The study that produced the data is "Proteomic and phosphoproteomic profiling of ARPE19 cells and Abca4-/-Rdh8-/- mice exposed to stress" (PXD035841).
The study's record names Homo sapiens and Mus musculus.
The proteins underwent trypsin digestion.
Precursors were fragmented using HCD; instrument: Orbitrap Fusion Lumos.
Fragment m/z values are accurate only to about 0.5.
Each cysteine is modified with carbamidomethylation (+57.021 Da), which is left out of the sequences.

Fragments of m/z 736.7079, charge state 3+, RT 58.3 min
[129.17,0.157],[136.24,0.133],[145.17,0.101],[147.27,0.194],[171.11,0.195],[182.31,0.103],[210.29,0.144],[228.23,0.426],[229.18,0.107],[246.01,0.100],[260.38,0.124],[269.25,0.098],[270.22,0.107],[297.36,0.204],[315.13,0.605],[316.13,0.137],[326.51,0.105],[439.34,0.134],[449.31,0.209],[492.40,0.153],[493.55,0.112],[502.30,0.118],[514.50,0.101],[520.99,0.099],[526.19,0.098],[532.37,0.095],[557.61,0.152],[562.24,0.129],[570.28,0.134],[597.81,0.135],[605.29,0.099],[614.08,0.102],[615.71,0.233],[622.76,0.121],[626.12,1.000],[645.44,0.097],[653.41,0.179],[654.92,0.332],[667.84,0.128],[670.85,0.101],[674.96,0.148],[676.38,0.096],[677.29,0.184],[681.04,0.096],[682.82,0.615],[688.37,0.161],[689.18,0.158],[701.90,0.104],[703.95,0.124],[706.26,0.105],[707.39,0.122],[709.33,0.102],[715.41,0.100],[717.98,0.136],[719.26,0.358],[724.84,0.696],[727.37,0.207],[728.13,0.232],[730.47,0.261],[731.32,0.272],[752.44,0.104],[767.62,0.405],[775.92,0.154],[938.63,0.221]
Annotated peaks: {"145.17": "b2", "147.27": "y1", "228.23": "b3-H2O", "246.01": "b3", "260.38": "y2", "315.13": "b4-H2O", "492.40": "y9²⁺", "502.30": "y4", "520.99": "y10²⁺", "626.12": "y17³⁺", "653.41": "y12²⁺", "654.92": "y18³⁺", "719.26": "y13²⁺", "730.47": "precursor-H2O³⁺", "767.62": "b15²⁺"}
Top candidate: GSTSPDLLMHQGPPDTAEIIK selected as M+1
Estimated probability: 0.80
Other contenders: GSTSPDLLMHQ(+0.98)GPPDTAEIIK, 0.05
A deamidated peptide is hard to tell from a heavier isotope of the unmodified one.
Measured neutral mass: 2207.102 Da (M+1 peak)